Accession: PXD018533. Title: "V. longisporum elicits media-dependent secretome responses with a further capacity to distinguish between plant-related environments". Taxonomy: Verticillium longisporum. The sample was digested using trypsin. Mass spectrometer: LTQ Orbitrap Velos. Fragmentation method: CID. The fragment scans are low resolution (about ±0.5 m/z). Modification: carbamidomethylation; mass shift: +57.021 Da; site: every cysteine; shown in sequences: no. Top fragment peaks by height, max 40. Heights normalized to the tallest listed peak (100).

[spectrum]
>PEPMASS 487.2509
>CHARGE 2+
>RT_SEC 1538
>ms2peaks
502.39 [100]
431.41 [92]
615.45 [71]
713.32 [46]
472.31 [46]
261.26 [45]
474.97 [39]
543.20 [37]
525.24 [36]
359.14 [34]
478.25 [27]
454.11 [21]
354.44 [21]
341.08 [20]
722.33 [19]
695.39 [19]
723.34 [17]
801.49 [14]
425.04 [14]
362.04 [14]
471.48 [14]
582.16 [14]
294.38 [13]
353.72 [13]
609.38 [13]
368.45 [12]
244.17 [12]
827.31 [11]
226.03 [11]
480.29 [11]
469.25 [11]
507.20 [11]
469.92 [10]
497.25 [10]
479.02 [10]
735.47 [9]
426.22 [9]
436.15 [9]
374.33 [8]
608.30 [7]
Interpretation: N[Deamidated]GGELAGINK
Assignment confidence: 99%
Modified residues: deamidation on N1
Formula: C40H68N12O16
Precursor mass error: -0.4 ppm
Explained intensity: 65%
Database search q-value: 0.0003
Observed mass: 972.487 Da
Residues the ladder does not order: N1-G2, G3-E4
Explained peaks: 244.17 y2-NH3, 261.26 y2, 341.08 b4-H2O, 359.14 b4, 374.33 y3, 431.41 y4, 472.31 b5, 478.25 precursor-H2O 2+, 502.39 y5, 525.24 b6-H2O, 543.20 b6, 615.45 y6, 695.39 b8-H2O, 713.32 b8, 801.49 y8, 827.31 b9